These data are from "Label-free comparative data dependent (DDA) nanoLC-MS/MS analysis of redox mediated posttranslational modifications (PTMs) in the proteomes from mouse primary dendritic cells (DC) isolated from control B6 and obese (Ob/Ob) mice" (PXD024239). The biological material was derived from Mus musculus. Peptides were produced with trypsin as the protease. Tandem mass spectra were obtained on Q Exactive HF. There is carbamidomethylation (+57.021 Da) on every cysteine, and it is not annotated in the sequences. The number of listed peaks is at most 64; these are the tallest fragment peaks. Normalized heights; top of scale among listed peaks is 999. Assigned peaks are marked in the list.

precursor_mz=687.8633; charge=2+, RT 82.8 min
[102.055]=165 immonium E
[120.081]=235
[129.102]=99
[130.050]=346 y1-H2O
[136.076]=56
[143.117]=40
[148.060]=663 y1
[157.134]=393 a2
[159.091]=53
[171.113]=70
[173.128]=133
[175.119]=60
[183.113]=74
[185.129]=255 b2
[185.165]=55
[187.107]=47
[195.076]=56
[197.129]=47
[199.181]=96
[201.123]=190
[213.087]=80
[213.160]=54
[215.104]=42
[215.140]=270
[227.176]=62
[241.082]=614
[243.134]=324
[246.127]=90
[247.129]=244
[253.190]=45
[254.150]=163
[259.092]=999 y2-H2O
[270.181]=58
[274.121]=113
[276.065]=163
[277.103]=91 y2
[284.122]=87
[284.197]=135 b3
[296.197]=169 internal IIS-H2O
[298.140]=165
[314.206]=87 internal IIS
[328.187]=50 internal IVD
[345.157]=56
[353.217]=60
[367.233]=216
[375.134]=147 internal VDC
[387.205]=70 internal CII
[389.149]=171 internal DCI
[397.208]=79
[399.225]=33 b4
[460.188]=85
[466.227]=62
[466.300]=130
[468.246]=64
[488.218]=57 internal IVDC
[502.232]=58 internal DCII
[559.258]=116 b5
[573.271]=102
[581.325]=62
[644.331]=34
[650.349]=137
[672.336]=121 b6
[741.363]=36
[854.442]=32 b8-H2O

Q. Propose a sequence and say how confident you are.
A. AIVDCIISIIEE (99%)